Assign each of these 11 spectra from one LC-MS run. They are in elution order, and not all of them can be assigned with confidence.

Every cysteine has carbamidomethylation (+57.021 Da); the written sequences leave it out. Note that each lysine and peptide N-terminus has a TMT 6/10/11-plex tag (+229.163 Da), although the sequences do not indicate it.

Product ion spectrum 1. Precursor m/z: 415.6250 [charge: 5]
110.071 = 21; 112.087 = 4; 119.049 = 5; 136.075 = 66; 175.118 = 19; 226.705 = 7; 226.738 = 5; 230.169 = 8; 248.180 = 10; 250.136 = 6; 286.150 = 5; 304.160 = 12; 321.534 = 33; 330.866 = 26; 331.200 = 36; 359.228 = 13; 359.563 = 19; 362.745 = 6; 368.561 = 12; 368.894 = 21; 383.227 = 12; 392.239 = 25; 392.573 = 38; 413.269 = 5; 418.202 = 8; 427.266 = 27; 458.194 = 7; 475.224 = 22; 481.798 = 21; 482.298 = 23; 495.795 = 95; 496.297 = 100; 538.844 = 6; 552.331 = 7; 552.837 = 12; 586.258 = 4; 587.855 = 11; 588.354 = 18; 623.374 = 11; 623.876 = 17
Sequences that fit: unassigned
Measured neutral mass: 2073.089 Da

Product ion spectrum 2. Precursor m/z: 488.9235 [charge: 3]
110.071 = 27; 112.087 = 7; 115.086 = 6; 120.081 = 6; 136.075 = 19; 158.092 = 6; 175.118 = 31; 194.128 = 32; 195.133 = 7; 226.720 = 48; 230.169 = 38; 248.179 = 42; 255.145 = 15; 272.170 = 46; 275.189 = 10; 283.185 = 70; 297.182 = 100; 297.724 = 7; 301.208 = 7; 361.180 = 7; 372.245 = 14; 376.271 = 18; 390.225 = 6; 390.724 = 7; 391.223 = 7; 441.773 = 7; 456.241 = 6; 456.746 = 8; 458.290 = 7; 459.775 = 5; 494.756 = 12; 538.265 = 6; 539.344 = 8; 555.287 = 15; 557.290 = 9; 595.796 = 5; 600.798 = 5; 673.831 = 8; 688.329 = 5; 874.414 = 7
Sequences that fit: no reliable match
Measured neutral mass: 1463.749 Da

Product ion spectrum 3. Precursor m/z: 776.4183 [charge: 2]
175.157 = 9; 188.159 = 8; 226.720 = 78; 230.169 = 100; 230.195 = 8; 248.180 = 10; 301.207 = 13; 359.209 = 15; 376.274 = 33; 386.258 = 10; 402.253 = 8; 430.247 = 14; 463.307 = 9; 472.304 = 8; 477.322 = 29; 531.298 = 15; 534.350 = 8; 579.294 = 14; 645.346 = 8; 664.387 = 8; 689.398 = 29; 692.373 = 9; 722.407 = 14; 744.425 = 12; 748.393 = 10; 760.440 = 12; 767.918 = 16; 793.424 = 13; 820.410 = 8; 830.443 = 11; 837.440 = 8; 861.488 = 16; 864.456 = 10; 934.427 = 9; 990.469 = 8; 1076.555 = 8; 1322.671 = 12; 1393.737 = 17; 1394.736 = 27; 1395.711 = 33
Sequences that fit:
1. AETLADCVSK, probable
Molecular formula: C60[13C]8H116N14[15N]2O22S
Mass error: -10.3 ppm
Share of listed intensity explained: 37%
Bond coverage: 8 of 9
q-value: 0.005
Measured neutral mass: 1550.822 Da
Residues whose order the peaks leave open: L4-A5
What each peak is: intact tag at 230.17, y1 at 376.27, prec-17(2+) at 767.92, b3 at 531.30, y4 at 722.41, b2 at 430.25, b1 at 301.21, b6 at 830.44, y2 at 463.31, b7 at 990.47, y5 at 837.44, a2 at 402.25, y5-17 at 820.41
Likely co-fragmented peptide: EYGITAPDTK, 2+, precursor 776.93. Ions: y2 at 477.32, b3 at 579.29, y4 at 689.40, b4 at 692.37, y5 at 760.44, b5 at 793.42, y6 at 861.49, b6 at 864.46, b8 at 1076.56

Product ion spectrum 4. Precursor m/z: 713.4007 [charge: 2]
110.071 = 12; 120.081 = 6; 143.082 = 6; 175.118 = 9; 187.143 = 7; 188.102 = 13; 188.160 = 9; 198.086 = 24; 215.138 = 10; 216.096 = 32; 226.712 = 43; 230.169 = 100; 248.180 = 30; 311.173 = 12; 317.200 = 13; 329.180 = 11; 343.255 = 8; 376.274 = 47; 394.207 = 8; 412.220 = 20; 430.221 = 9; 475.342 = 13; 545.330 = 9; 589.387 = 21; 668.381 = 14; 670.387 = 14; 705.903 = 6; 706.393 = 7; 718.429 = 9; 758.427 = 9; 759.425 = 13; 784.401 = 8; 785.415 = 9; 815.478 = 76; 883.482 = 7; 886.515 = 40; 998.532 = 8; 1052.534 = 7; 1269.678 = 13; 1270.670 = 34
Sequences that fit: not identified
Measured neutral mass: 1424.787 Da

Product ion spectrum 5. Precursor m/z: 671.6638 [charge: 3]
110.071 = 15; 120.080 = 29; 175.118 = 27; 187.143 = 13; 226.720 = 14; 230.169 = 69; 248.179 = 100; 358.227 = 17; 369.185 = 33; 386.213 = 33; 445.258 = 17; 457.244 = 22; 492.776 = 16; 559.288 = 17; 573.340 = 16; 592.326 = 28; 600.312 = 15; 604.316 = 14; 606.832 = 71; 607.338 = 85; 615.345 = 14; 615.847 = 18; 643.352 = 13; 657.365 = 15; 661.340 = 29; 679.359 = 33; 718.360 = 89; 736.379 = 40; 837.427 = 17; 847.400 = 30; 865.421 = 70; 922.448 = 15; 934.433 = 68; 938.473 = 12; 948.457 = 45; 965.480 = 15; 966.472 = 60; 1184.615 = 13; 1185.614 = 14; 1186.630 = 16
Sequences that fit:
1. QSCLETSSEFRFHR, probable
Molecular formula: C83[13C]4H134N25[15N]O27S
Mass error: -2.0 ppm
Share of listed intensity explained: 18%
Bond coverage: 5 of 13
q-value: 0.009
Measured neutral mass: 2011.970 Da
Residues whose order the peaks leave open: C3-T6, S7-F10, R11-H13
What each peak is: intact tag at 230.17, b6 at 948.46, imm F at 120.08, y1 at 175.12, b1 at 358.23, b2 at 445.26, imm H at 110.07, y4 at 615.35

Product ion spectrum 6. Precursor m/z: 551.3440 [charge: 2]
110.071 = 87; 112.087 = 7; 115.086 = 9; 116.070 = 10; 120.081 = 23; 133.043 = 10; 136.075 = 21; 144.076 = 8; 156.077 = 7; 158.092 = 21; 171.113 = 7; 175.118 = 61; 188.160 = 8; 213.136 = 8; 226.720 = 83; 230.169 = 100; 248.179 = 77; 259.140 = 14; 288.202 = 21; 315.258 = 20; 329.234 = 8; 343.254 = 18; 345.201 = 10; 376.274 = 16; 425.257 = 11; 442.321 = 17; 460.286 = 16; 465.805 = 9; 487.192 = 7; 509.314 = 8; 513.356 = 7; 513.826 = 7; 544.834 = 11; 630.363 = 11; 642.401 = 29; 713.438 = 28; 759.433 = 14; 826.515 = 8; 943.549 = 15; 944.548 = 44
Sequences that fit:
1. IVAEALTR, secure
Molecular formula: C46[13C]4H89N12[15N]O14
Mass error: -2.0 ppm
Share of listed intensity explained: 40%
Bond coverage: 7 of 7
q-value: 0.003
Measured neutral mass: 1100.673 Da
Residues whose order the peaks leave open: none
What each peak is: intact tag at 230.17, y1 at 175.12, b4 at 642.40, b5 at 713.44, y1-17 at 158.09, a1 at 315.26, b1 at 343.25, b2 at 442.32, y4 at 460.29, y2-17 at 259.14, y7 at 759.43, b6 at 826.52, imm R-17 at 112.09, b3 at 513.36

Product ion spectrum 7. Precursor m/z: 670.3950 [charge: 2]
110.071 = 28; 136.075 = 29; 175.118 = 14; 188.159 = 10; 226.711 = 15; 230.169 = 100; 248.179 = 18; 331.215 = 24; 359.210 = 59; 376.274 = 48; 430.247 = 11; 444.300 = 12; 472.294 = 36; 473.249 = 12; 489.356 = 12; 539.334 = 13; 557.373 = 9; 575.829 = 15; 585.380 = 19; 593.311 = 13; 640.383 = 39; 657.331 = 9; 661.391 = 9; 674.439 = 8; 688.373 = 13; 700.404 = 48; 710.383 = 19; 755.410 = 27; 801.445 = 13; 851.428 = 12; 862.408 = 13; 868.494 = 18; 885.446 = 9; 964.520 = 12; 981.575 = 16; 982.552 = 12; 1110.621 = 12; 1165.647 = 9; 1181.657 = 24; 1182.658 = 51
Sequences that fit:
1. ELIDTYK, probable
Molecular formula: C56[13C]8H104N10[15N]2O18
Mass error: -3.4 ppm
Share of listed intensity explained: 60%
Bond coverage: 6 of 6
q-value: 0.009
Measured neutral mass: 1338.775 Da
Residues whose order the peaks leave open: none
What each peak is: intact tag at 230.17, b1 at 359.21, y1 at 376.27, b4 at 700.40, y3 at 640.38, b2 at 472.29, imm Y at 136.08, y4 at 755.41, a1 at 331.22, b3 at 585.38, y5 at 868.49, y6 at 981.58, y2 at 539.33, b5 at 801.45, a2 at 444.30, b6 at 964.52, prec-18(2+) at 661.39

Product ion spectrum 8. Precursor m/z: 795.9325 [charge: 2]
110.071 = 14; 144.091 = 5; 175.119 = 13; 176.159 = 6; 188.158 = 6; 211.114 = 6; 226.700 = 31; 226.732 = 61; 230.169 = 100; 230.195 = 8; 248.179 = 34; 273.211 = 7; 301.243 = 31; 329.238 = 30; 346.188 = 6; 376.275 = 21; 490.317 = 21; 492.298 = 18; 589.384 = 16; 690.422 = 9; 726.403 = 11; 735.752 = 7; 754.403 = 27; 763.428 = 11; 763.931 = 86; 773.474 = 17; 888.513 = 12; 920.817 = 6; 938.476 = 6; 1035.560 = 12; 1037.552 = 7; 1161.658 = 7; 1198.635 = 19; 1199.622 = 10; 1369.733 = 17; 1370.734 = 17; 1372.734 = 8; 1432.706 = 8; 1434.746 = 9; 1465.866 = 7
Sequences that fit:
1. VYFDM(ox)TVGGK, probable
Molecular formula: C67[13C]8H117N13[15N]2O20S
Mass error: -1.5 ppm
Share of listed intensity explained: 58%
Bond coverage: 6 of 9
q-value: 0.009
Protein: Peptidyl-prolyl cis-trans isomerase CYP19-1 (CYP19-1, Q38900)
Protein positions: 7-16
Measured neutral mass: 1589.850 Da
Residues whose order the peaks leave open: F3-D4, M5-T6
What each peak is: intact tag at 230.17, prec-64(2+) at 763.93, a1 at 301.24, b1 at 329.24, b4 at 754.40, y3 at 490.32, y1 at 376.28, y9-64 at 1198.64, b2 at 492.30, y6-64 at 773.47, y4 at 589.38, y8-64 at 1035.56, a4 at 726.40, y9-64 13C at 1199.62, b7-64 at 1037.55, b6-64 at 938.48

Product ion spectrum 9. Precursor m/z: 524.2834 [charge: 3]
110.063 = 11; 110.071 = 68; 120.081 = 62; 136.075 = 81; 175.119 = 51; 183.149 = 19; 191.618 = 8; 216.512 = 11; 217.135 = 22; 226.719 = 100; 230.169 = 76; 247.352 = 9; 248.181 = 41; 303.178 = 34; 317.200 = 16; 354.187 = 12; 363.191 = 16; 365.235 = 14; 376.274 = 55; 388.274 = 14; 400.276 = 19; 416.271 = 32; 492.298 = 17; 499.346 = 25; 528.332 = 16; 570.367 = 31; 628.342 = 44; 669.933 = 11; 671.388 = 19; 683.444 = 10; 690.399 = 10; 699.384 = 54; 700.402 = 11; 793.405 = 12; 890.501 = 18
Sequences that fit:
1. SVPGEPFPLDGAR, probable
Molecular formula: C68[13C]4H112N17[15N]O21
Mass error: -4.5 ppm
Share of listed intensity explained: 38%
Bond coverage: 6 of 12
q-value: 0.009
Measured neutral mass: 1569.828 Da
Residues whose order the peaks leave open: P3-E5, P6-F7, P8-D10, G11-A12
What each peak is: intact tag at 230.17, imm F at 120.08, b5 at 699.38, y1 at 175.12, y6 at 628.34, y3 at 303.18, b2 at 416.27, a5 at 671.39, b1 at 317.20, a2 at 388.27

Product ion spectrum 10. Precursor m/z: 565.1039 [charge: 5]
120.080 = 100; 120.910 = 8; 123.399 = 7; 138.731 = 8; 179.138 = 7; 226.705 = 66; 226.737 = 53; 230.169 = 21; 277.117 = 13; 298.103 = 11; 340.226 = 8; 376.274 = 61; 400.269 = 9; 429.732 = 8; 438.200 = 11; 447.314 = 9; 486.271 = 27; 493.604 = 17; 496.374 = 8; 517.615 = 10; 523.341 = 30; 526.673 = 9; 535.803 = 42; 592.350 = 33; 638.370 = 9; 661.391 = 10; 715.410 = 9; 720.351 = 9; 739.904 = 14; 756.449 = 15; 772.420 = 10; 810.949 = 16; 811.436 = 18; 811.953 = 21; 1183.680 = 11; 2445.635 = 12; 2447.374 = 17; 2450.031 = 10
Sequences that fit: unknown
Measured neutral mass: 2820.483 Da

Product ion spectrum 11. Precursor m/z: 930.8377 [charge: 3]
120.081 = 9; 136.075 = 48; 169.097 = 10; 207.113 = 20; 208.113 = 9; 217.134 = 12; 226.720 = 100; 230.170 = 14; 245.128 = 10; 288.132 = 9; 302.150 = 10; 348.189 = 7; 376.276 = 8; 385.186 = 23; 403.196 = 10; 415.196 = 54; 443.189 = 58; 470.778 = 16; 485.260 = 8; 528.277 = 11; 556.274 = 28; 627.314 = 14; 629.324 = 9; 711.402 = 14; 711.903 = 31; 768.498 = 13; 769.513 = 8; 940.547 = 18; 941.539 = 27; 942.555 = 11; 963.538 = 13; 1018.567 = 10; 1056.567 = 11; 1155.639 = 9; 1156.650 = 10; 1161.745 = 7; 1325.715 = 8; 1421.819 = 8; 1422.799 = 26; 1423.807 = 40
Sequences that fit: none found
Measured neutral mass: 2789.491 Da

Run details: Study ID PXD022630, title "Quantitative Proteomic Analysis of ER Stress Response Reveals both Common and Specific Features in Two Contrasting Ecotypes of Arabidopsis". Species: Arabidopsis thaliana. Sample conditions: material: whole seedlings. Digestion of the proteins employed trypsin. Instrument = Q Exactive; fragmentation = HCD.